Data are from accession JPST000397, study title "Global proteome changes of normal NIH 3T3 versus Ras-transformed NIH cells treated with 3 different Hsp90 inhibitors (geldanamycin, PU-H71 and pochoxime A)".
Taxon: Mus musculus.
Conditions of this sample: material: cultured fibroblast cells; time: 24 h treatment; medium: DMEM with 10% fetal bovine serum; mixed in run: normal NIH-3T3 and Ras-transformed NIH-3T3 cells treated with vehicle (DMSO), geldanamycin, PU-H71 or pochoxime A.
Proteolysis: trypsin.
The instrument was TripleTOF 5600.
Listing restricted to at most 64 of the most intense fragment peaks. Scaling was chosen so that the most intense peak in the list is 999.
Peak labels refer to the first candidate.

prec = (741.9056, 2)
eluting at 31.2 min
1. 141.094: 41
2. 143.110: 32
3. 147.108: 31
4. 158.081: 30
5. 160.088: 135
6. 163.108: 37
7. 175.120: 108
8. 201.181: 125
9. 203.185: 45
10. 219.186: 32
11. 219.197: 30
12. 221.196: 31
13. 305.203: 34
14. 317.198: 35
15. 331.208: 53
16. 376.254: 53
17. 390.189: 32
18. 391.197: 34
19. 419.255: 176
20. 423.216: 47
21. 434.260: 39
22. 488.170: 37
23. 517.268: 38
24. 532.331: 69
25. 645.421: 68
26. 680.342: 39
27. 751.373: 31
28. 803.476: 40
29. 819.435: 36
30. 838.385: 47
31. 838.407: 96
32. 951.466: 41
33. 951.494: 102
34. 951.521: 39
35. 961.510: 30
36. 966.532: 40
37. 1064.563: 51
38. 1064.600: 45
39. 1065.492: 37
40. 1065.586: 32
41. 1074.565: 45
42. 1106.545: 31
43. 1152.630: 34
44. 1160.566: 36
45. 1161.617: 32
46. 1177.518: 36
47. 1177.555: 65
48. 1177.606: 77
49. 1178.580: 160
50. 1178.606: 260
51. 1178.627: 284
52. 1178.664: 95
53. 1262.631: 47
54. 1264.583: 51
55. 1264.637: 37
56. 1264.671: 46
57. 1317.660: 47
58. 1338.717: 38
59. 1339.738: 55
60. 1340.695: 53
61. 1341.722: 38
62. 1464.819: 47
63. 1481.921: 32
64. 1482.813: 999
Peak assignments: 175.120 -> y1, 331.208 -> y3, 517.268 -> y5, 680.342 -> y6, 751.373 -> y7, 838.407 -> y8, 951.494 -> y9, 1064.563 -> y10, 419.255 -> b1, 532.331 -> b2, 645.421 -> b3, 1152.630 -> b8, 1482.813 -> precursor
Proposed peptide: [iTRAQ8plex]-NLLSAYGEVGR
P(correct): 90%
Intensity explained: 39%
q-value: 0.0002
Taxon: Mus musculus
Order not shown by the fragments: G7-E8, V9-G10